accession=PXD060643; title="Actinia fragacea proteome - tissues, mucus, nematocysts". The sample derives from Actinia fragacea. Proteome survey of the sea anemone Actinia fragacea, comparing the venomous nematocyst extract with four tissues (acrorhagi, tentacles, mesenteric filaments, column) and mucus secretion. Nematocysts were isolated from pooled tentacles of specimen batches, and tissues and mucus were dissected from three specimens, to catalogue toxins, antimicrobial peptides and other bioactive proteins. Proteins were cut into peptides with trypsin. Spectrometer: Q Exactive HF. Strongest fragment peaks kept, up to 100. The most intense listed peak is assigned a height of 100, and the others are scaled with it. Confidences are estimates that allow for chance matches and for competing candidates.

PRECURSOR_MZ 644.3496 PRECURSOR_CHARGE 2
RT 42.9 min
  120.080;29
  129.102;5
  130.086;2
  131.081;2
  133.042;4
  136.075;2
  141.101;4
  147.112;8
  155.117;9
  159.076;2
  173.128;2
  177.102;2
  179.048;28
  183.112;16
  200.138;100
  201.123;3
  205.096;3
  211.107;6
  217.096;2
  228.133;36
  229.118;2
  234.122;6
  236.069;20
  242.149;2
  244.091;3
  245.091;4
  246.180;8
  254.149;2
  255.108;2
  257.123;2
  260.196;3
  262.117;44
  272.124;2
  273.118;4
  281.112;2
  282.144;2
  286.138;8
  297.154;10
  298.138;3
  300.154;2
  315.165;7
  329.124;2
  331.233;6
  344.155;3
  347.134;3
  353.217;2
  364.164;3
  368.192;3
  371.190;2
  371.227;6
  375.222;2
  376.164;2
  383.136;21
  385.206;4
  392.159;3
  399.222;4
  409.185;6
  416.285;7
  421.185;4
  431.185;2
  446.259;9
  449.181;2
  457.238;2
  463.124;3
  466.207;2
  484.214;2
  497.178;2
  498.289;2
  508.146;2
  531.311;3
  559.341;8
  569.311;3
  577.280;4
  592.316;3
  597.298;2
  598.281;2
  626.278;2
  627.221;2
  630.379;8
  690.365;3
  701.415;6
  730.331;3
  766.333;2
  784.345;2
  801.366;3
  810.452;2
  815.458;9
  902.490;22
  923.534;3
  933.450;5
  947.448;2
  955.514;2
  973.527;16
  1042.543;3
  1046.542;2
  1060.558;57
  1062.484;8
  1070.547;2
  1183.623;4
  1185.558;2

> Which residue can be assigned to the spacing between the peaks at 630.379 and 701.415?
The gap equals 71.036 and corresponds to alanine (A), which has a residue mass of 71.037.

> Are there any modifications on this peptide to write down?
No, there is none to report.

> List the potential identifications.
NLSASNAALDALK
Estimated confidence: confident, 99%
Also possible: none close

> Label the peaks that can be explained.
y1+ = 147.112, y2+ = 260.196, y3+ = 331.233, y4+ = 446.259, y5+ = 559.341, y6+ = 630.379, y7+ = 701.415, y8+ = 815.458, y9+ = 902.490, y10+ = 973.527, y11+ = 1060.558, b2+ = 228.133, b3+ = 315.165, y1-H2O+ = 129.102, y1-NH3+ = 130.086, y10-H2O+ = 955.514, y11-H2O+ = 1042.543, b2-NH3+ = 211.107, b3-H2O+ = 297.154, b3-NH3+ = 298.138, b4-H2O+ = 368.192, a2+ = 200.138, int SA-CO = 131.081, int SA = 159.076, int LS-CO = 173.128, int LS-H2O = 183.112, int LS = 201.123, int LD = 229.118, int ASN-H2O = 255.108, int NAA = 257.123, int ASN = 273.118, int ALD = 300.154, int ASNA = 344.155, int AALD = 371.190